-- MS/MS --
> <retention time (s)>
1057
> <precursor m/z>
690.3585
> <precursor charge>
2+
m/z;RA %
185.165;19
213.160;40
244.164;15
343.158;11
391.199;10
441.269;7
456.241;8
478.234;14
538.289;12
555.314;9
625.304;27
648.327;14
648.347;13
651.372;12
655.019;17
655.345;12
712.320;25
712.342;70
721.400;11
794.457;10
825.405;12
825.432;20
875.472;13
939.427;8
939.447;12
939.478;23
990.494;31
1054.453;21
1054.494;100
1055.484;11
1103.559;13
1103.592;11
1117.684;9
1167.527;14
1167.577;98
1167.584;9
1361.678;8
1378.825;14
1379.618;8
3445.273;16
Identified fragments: 244.164 y2 +PK, 391.199 y3 +M(+15.99), 478.234 y4 +S, 625.304 y5 +F, 712.342 y6 +S, 825.405 y7 +L, 939.447 y8 +N, 1054.494 y9 +D, 1167.577 y10 +I, 213.160 b2 +VL, 441.269 b4 +ID, 555.314 b5 +N, 990.494 y9-CH4SO, 538.289 b5-NH3, 651.372 b6-NH3, 185.165 a2
Assignment: VLIDNLSFSM(+15.99)PK
Posterior probability: 90%
Runners-up: none found
Error: -10.3 ppm
Matched intensity: 61%
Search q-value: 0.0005
Neutral mass: 1378.702 Da

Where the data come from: Digestion: trypsin. These spectra were measured on Q Exactive HF.